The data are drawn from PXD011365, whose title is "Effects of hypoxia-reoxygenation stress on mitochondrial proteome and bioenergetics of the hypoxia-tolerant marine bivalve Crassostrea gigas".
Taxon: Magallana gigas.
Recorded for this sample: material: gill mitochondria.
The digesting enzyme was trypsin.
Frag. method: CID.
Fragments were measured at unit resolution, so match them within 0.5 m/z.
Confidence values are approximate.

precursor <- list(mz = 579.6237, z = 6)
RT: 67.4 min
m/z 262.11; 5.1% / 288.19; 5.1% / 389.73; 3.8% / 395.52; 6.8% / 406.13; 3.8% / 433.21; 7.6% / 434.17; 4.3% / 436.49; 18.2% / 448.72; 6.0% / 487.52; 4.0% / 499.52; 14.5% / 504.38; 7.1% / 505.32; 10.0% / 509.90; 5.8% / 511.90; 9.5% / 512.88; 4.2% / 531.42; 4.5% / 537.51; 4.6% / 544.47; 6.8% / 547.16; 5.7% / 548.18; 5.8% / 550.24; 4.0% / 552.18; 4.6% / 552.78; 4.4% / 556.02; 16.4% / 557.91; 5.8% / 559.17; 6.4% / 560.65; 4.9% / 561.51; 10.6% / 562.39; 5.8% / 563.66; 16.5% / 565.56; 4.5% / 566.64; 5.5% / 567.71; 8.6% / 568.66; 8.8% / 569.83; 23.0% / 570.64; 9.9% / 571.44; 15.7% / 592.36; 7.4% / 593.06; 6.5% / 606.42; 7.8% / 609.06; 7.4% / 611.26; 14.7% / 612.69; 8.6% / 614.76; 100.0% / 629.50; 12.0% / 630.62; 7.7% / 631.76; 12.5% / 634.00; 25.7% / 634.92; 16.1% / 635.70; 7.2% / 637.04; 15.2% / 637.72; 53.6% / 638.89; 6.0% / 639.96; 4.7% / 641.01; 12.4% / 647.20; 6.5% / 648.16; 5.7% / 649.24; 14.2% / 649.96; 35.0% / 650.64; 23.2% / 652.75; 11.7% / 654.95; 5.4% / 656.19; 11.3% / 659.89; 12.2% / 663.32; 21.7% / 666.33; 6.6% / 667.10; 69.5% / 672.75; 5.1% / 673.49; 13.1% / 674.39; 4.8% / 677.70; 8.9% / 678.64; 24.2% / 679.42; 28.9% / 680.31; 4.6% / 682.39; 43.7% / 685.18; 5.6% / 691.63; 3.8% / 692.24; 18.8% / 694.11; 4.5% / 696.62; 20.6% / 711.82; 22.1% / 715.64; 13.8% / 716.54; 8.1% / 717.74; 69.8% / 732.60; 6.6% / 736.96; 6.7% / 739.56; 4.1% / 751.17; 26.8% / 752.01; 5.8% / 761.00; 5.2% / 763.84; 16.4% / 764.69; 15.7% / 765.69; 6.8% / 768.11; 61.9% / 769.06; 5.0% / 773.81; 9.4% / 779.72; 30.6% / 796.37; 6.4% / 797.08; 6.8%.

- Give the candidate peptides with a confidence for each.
  SGFNPQHVADGLYGHHLNVMDWTTHELIKR
Chance of being right: 0.98

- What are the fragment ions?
  768.11 b7
682.39 b19+++
649.96 y10++
556.02 b11++
769.06 b7 iso1
406.13 b4

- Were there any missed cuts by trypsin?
  1, after K29.

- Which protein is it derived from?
  Methanethiol oxidase (A0A8W8IPV6), residues 176 to 205 (not unique: other genes encoding it, 4).

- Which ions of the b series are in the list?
  b4, b7, b11 and b19.